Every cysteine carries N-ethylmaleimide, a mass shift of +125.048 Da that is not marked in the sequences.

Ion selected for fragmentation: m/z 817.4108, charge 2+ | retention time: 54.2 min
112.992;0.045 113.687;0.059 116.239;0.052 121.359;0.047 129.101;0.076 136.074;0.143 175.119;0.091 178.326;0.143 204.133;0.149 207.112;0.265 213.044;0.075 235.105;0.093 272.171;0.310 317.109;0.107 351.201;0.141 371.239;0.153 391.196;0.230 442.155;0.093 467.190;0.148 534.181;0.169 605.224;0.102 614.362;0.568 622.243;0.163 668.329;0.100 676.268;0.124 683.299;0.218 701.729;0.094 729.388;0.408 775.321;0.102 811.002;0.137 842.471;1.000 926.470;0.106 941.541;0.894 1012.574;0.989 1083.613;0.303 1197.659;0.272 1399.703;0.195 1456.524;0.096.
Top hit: AYSDNAAVIDGSVVPR
Probability correct: 0.99
Not ruled out: none close
Modified residues: none
Precursor error: -2.3 ppm
Intensity explained: 75%
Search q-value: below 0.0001
Observed mass: 1632.807 Da
Termini: one end was not made by the enzyme
Annotation: imm Y (136.074) | y1 (175.119) | a2 (207.112) | b2 (235.105) | y2 (272.171) | int. SDN (317.109) | y3 (371.239) | b5-NH3 (534.181) | b6-NH3 (605.224) | y6 (614.362) | b6 (622.243) | y7 (729.388) | b8-NH3 (775.321) | y8 (842.471) | y9 (941.541) | y10 (1012.574) | y11 (1083.613) | y12 (1197.659) | y14 (1399.703)

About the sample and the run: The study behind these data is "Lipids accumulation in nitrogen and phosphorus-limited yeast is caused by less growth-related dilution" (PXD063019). Species in the dataset: Yarrowia lipolytica and Rhodotorula toruloides. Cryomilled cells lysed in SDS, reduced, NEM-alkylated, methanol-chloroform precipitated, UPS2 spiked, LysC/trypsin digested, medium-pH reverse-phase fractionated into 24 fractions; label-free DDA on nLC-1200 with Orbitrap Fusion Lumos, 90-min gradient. The digestion used trypsin. Ions fragmented via HCD.